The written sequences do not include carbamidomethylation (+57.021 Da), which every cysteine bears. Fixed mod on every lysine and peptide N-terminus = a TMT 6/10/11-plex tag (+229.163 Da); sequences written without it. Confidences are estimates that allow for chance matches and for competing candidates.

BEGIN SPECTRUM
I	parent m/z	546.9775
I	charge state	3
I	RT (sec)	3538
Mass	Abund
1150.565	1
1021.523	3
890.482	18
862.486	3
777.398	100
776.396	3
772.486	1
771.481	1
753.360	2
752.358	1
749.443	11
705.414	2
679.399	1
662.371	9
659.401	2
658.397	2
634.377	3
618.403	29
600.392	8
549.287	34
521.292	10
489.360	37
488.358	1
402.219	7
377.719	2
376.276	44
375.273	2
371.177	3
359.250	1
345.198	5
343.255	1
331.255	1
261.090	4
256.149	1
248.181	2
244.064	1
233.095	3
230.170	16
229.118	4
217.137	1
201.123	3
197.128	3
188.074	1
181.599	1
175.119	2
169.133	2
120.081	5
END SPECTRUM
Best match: DGFIDLMELK (prob. 99%)
Calculated mass: 1637.9104 Da
Neutral mass: 1637.911 Da
Annotated peaks: 120.081: F immonium, 201.123: int(ID-28), 229.118: int(ID), 230.170: tag ion, 233.095: int(ME-28), 261.090: int(ME), 345.198: b1, 359.250: y1-17, 376.276: y1, 402.219: b2, 489.360: y2, 521.292: a3, 549.287: b3, 600.392: y3-18, 618.403: y3, 634.377: a4, 662.371: b4, 749.443: y4, 777.398: b5, 862.486: a6, 890.482: b6, 1021.523: b7, 1150.565: b8

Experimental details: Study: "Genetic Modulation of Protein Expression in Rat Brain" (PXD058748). organism=Rattus norvegicus. Recorded for this sample: material: whole brain. The digesting enzyme was trypsin. Instrument used: Orbitrap Fusion. Fragmentation used: HCD.